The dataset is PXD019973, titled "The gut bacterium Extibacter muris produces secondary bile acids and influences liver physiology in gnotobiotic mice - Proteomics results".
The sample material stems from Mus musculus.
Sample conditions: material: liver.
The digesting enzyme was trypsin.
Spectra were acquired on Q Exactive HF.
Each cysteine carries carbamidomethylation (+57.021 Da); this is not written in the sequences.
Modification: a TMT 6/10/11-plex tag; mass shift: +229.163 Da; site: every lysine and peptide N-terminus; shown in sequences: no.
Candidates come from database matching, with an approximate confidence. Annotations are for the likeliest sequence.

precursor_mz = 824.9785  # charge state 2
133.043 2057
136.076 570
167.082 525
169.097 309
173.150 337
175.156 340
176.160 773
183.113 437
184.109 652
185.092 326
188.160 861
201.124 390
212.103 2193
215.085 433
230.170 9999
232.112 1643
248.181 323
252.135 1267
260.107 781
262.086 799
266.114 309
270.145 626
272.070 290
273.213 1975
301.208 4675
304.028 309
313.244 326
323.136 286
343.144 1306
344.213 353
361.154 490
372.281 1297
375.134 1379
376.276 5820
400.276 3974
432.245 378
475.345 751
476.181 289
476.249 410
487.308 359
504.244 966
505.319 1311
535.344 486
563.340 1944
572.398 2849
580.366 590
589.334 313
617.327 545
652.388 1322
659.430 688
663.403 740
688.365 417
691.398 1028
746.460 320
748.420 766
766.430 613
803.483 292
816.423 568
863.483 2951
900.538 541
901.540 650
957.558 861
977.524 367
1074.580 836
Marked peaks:
* 376.276 = y1
* 475.345 = y2
* 572.398 = y3
* 659.430 = y4
* 746.460 = y5
* 803.483 = y6
* 900.538 = y7
* 957.558 = y8
* 301.208 = b1
* 400.276 = b2
* 563.340 = b3
* 691.398 = b4
* 748.420 = b5
* 273.213 = a1
* 372.281 = a2
* 535.344 = a3
* 663.403 = a4
* 212.103 = internal GPG
* 136.076 = imm Y
* 230.170 = intact tag
* 901.540 = y7 M+1
Top hit: AVYQGPGSSPVK at M+1 (high, 90%)
Elemental formula: C69[13C]8H124N16[15N]2O21 | Matched intensity: 58% | Cleavages seen: 11 of 11